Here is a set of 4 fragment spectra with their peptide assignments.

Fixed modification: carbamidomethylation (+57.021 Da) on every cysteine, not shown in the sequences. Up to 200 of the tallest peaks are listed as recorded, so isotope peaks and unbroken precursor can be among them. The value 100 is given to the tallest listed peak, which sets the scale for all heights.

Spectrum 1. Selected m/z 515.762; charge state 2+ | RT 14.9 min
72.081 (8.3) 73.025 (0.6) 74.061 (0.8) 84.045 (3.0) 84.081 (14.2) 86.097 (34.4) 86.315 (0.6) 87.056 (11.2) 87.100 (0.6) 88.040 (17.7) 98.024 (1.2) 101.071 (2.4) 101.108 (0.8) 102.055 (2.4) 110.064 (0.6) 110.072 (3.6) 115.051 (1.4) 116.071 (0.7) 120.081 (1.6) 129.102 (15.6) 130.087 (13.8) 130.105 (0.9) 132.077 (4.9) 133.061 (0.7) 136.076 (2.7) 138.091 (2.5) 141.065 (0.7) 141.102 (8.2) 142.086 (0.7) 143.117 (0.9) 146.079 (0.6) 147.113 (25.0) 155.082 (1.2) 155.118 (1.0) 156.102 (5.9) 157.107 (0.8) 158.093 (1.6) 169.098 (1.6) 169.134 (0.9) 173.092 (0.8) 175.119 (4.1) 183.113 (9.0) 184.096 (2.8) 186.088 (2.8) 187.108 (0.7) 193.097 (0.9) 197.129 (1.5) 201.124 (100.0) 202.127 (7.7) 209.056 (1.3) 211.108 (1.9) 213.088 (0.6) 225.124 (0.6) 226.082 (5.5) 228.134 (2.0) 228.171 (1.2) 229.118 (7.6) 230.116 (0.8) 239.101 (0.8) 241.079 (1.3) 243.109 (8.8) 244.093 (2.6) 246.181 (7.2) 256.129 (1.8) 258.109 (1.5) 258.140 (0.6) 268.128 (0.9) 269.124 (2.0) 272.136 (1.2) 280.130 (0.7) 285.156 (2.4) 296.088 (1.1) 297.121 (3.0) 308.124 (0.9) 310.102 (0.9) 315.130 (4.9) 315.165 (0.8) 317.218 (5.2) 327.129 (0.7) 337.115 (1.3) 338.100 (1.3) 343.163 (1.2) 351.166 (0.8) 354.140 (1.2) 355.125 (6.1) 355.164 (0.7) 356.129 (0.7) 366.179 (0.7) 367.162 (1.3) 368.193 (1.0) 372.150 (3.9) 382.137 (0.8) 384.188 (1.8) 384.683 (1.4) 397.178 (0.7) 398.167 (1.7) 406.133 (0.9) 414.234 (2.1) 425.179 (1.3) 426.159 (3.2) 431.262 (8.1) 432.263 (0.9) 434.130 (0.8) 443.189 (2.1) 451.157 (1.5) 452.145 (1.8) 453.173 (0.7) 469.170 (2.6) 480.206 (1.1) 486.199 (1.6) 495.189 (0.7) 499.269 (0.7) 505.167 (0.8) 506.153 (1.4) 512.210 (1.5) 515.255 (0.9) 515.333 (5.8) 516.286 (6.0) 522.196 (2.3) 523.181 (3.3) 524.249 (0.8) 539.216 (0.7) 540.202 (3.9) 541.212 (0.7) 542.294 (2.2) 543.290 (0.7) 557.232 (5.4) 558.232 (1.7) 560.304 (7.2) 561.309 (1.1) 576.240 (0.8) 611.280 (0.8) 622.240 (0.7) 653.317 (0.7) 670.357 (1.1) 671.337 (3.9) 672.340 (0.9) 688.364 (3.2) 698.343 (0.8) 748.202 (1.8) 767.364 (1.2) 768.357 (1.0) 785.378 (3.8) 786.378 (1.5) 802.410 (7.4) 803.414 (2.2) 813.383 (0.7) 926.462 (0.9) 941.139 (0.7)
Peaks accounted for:
y_1	147.113
y_2	246.181
y_3	317.218
y_4	431.262
y_5	560.304
y_6	688.364
y_7	802.410
b_2	229.118
b_3	343.163
y_1-18	129.102
y_1-17	130.087
y_2-18	228.171
y_4-17	414.234
y_5-18	542.294
y_6-18	670.357
y_6-17	671.337
y_7-17	785.378
b_2-18	211.108
a_1	88.040
a_2	201.124
a_3	315.165
internal NA-28	158.093
internal NA	186.088
internal EN-18	226.082
internal LN	228.134
internal NQ	243.109
internal EN	244.093
internal QE	258.109
internal NAV	285.156
internal ENA-18	297.121
internal ENA	315.130
internal NQE-18	354.140
internal NQE	372.150
internal QENA	443.189
Imm-V	72.081
Imm-E-18	84.045
Imm-K-17	84.081
Imm-L/I	86.097
Imm-N	87.056
Imm-Q	101.071
Imm-K	101.108
Imm-E	102.055
Imm-L/I M+1	87.100
y_1-18 M+1	130.105
a_2 M+1	202.127
y_4 M+1	432.263
y_5 M+1	561.309
y_6-17 M+1	672.340
y_7-17 M+1	786.378
y_7 M+1	803.414
Proposed peptide: DLNQENAVK
Reliability: very strong
Could also be: none
Intensity explained: 69%

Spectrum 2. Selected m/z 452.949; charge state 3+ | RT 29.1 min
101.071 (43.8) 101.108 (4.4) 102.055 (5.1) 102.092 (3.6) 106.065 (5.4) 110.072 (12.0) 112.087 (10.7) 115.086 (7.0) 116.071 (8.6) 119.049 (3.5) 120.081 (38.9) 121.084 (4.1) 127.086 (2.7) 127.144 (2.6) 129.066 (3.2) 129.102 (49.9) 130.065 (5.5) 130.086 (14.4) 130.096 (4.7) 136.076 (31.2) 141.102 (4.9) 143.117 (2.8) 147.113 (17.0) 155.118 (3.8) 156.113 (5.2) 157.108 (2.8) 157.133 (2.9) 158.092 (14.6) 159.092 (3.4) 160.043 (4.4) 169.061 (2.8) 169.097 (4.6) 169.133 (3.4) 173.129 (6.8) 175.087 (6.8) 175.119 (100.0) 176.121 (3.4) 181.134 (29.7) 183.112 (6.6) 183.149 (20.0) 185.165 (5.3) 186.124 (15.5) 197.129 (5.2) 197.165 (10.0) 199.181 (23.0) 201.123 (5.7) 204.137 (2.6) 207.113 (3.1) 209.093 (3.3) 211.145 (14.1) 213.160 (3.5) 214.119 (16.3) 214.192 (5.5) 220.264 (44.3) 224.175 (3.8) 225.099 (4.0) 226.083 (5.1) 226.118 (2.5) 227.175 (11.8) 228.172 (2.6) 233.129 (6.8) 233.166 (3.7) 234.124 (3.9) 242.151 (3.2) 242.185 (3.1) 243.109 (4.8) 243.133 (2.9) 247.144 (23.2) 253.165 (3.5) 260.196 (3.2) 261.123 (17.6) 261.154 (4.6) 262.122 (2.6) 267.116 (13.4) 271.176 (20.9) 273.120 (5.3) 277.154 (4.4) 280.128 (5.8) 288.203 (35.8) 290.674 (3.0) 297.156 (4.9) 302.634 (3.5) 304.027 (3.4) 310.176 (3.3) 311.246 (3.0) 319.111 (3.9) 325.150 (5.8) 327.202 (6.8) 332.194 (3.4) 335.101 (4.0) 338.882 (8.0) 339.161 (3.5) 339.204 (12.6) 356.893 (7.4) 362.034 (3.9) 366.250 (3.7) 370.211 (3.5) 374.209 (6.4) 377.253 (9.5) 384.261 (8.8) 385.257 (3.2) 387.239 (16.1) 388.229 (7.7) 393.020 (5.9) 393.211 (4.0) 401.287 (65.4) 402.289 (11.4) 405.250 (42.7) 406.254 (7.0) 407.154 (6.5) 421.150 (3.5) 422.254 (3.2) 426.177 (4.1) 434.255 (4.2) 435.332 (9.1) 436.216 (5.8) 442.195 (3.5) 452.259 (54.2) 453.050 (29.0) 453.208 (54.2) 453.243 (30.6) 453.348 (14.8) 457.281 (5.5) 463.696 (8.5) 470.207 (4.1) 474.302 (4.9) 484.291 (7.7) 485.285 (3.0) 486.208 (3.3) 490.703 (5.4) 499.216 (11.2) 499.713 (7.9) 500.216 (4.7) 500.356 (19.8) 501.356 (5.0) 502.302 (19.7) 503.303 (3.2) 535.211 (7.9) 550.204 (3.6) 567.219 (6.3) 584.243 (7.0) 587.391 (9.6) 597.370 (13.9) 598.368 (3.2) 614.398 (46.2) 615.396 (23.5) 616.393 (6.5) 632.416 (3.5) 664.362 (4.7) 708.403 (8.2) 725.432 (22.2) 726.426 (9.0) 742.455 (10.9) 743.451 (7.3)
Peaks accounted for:
y_1	175.119
y_2	288.203
y_3	401.287
y_4	500.356
y_5	614.398
y_6	742.455
b_2	242.185
b_3	405.250
b_4	502.302
y_1-18	157.108
y_1-17	158.092
y_2-17	271.176
y_3-17	384.261
b_2-18	224.175
b_3-18	387.239
b_4-18	484.291
b_5-18	597.370
b_6-18	725.432
a_1	101.108
a_2	214.192
a_3	377.253
internal PL-28	183.149
internal VL-28	185.165
internal NV-28	186.124
internal LI-28	199.181
internal PL	211.145
internal VL	213.160
internal NV	214.119
internal LI	227.175
internal YP-28	233.129
internal LQ	242.151
internal QN	243.109
internal YP	261.123
internal IY	277.154
internal NVL	327.202
internal PLQ	339.204
internal IYP	374.209
internal PLQN	453.243
Imm-Q	101.071
Imm-R-17	112.087
Imm-Y	136.076
y_1 M+1	176.121
y_3 M+1	402.289
b_3 M+1	406.254
y_4 M+1	501.356
b_4 M+1	503.303
b_5-18 M+1	598.368
y_5 M+1	615.396
Proposed peptide: KIYPLQNVLIR
Reliability: very strong
Could also be: none
Intensity explained: 49%

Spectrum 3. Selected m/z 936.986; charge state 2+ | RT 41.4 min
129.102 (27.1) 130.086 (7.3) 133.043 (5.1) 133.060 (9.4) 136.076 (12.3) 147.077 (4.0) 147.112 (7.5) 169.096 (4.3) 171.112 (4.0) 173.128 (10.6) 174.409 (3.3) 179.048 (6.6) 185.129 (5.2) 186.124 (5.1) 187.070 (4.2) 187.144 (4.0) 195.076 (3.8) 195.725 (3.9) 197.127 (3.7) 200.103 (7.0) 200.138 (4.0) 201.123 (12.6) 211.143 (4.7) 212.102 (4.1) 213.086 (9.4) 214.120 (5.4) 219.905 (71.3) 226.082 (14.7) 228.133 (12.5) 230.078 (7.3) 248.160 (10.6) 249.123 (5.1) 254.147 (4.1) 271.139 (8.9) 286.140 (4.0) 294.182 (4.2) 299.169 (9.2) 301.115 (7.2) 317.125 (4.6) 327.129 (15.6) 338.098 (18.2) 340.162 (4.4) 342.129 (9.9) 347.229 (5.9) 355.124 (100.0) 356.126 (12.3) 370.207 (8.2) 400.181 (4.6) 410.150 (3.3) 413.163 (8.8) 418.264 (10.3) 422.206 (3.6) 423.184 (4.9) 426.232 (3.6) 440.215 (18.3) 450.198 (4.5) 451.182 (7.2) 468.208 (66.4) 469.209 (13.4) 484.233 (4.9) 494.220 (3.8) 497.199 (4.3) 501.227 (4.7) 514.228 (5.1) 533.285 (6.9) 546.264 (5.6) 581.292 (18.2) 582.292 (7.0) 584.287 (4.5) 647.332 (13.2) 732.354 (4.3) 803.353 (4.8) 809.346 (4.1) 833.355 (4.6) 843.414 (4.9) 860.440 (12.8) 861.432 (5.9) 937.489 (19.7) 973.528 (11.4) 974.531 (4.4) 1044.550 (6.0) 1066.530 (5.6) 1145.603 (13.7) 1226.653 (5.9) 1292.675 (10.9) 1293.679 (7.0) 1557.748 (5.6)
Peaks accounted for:
y_1	147.112
y_2	248.160
y_3	347.229
y_4	418.264
y_5	533.285
y_6	647.332
y_8	860.440
y_9	973.528
y_10	1044.550
y_11	1145.603
y_12	1292.675
b_2	226.082
b_3	355.124
b_4	468.208
b_5	581.292
b_11	1226.653
y_1-18	129.102
y_1-17	130.086
y_8-17	843.414
y_8-17^2+	422.206
b_3-17	338.098
b_4-18	450.198
b_4-17	451.182
a_3	327.129
a_4	440.215
internal AV	171.112
internal VT-28	173.128
internal AI	185.129
internal NV-28	186.124
internal DA	187.070
internal IN-28	200.138
internal VT	201.123
internal NV	214.120
internal IN	228.133
internal ND	230.078
internal FT	249.123
internal DAV	286.140
internal AIN	299.169
internal NDA	301.115
internal VNDA	400.181
b_3 M+1	356.126
b_4 M+1	469.209
b_5 M+1	582.292
y_9 M+1	974.531
y_12 M+1	1293.679
Proposed peptide: (pyro)-QNELLFTAINVNDAVTK
Reliability: very strong
Could also be: none
Intensity explained: 65%

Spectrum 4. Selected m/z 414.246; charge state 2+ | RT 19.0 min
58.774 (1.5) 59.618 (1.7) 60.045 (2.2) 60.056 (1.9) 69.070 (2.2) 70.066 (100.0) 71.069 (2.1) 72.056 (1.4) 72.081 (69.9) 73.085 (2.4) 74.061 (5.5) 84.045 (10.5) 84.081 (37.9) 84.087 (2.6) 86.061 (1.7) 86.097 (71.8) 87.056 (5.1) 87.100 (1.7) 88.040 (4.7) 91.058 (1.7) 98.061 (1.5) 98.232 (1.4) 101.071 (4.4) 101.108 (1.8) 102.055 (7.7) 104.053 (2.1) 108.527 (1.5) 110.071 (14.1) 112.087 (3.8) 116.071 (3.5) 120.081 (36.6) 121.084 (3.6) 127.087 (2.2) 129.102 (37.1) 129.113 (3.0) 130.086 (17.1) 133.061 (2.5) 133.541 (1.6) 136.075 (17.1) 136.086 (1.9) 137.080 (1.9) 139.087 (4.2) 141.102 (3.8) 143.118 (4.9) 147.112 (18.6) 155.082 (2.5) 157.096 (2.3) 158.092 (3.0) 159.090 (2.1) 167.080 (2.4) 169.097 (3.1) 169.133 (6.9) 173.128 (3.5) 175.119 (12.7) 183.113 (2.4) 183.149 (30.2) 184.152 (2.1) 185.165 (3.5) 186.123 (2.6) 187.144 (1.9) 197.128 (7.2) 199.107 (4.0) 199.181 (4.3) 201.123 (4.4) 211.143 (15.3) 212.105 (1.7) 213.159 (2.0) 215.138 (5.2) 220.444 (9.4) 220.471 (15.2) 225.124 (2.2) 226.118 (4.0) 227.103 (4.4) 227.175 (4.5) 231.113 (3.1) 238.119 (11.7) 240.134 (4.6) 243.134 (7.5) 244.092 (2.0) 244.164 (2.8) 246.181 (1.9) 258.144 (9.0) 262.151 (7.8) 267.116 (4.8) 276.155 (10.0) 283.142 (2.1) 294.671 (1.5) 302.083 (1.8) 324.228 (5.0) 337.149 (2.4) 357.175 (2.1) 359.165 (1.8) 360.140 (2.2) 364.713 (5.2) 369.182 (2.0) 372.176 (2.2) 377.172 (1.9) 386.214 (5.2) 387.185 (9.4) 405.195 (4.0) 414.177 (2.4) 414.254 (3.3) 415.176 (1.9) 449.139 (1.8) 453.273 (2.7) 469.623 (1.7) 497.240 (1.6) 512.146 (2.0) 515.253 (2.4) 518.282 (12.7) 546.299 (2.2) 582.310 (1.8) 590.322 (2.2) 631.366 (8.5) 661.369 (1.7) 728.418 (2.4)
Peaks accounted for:
y_1	147.112
y_2	276.155
y_3	405.195
y_4	518.282
y_5	631.366
y_6	728.418
y_6^2+	364.713
b_2	197.128
y_1-18	129.102
y_1-17	130.086
y_2-18	258.144
y_3-18	387.185
a_2	169.133
internal PI-28	183.149
internal II-28	199.181
internal PI	211.143
internal IE-28	215.138
internal IE-18	225.124
internal II	227.175
internal IE	243.134
internal PII	324.228
internal IEE	372.176
internal PIIE	453.273
internal PIIEE	582.310
Imm-P	70.066
Imm-V	72.081
Imm-E-18	84.045
Imm-K-17	84.081
Imm-L/I	86.097
Imm-K	101.108
Imm-E	102.055
Imm-P M+1	71.069
Imm-V M+1	73.085
Imm-L/I M+1	87.100
internal PI-28 M+1	184.152
Proposed peptide: VPIIEEK
Reliability: very strong
Could also be: none
Intensity explained: 63%

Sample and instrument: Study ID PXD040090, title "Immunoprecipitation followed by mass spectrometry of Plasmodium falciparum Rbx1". Derived from Plasmodium falciparum 3D7. Interaction partners of the Plasmodium falciparum RING-box protein Rbx1 were identified by Myc-Trap immunoprecipitation from parasites episomally expressing myc-tagged PfRbx1. Wild type D10 parasites processed the same way served as the control, with three experiments each. Conditions of this sample: genotype: episomal PfRbx1-myc expression; treatment: Myc-Trap immunoprecipitation; extract: anti-Myc immunoprecipitate eluate. Peptides were produced with trypsin as the protease. Precursors were fragmented using HCD; instrument: Q Exactive HF.